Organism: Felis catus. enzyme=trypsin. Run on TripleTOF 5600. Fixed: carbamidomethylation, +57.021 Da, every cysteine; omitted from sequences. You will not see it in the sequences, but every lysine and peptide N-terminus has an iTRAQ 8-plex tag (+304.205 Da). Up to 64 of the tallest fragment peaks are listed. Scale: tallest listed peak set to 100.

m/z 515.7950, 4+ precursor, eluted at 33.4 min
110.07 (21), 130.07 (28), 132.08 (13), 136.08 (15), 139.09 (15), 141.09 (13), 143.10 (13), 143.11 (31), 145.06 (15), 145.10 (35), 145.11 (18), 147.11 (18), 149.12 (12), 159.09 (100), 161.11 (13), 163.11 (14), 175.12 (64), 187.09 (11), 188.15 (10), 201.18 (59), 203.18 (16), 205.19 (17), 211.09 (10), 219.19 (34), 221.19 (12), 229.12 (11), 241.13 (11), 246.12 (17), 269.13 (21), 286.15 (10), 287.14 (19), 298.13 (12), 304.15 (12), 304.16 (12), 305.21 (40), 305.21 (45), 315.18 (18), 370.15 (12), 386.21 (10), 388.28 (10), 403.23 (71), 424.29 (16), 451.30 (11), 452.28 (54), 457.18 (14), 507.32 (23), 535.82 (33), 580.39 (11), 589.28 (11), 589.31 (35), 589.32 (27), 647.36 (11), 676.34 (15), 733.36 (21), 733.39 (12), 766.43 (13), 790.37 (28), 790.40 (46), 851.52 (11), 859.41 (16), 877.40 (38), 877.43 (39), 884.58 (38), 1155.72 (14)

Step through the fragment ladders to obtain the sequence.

Given a precursor m/z of 515.7950 and a charge of 4+, the neutral mass equals 2059.151 Da.

We read the y series from the C-terminus, starting from water plus a proton (19.018):
y1 175.12: +156.10 = R
y2 304.16: +129.04 = E
y3 403.23: +99.07 = V
y4 589.31: +186.08 = W
y5 676.34: +87.03 = S
y6 733.36: +57.02 = G
y7 790.40: +57.04 = G
y8 877.43: +87.03 = S
Spacing between the final y ion and MH+: 1182.73 = an unassigned stretch

b ladder as read from the N-terminus, with a proton (1.007) as the base:
b1 452.28: +451.27 = F with the terminal +304.21
b2 884.58: +432.30 = K(+304.21)

Between the cleavages of b 884.58 and y 877.43, by the precursor mass: 299.16 = possibly L/I + W

Combined: FK(299.16 Da)SGGSWVER. These steps give only the mass of each gap.

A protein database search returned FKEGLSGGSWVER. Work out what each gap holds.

EGL accounts for the 299.16 gap (calc. 299.148).
Its calculated mass is 2059.131 Da, and the precursor gives 2059.151.

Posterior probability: 0.90
Explained peaks:
175.12: y1
304.16: y2
403.23: y3
589.31: y4
676.34: y5
733.36: y6
790.40: y7
877.43: y8
452.28: b1
884.58: b2
507.32: b3^2
535.82: b4^2
286.15: y2-H2O
287.14: y2-NH3
859.41: y8-H2O
424.29: a1
145.06: int(SG)
229.12: int(VE)
159.09: imm(W)
305.21: intact tag